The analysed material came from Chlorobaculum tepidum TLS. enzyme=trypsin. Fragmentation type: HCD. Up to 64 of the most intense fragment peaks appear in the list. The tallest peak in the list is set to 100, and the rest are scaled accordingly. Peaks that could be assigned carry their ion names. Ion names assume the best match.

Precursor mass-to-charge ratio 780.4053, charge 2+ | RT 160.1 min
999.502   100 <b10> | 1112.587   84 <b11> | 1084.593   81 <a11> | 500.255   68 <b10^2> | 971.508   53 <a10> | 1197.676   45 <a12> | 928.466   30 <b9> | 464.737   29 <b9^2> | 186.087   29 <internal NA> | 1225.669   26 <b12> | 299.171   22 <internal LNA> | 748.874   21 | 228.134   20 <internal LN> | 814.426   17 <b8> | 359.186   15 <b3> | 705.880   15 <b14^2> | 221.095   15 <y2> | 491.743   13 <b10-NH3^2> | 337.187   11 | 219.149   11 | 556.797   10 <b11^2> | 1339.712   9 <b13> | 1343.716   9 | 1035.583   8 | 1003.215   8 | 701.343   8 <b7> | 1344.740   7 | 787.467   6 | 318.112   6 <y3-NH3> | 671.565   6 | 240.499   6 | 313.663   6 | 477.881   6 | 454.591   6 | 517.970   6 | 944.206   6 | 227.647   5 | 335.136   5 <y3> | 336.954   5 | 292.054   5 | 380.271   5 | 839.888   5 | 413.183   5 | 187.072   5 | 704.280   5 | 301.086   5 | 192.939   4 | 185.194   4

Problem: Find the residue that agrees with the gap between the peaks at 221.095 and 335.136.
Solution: The two peaks differ by 114.041; this matches asparagine (N), residue mass 114.043.

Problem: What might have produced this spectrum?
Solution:
1. AMRPSGTLNAIINAM (99%)

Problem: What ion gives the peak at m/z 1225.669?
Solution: The ion observed at m/z 1225.669 is b12. It represents the first 12 residues (AMRPSGTLNAII), charge 1+.

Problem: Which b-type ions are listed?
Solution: b3, b7, b8, b9, b10, b11, b12, b13 and b14.

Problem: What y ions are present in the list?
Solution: y2 and y3.

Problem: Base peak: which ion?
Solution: Assignment for m/z 999.502: b10, i.e. the first 10 residues (AMRPSGTLNA), charge 1+.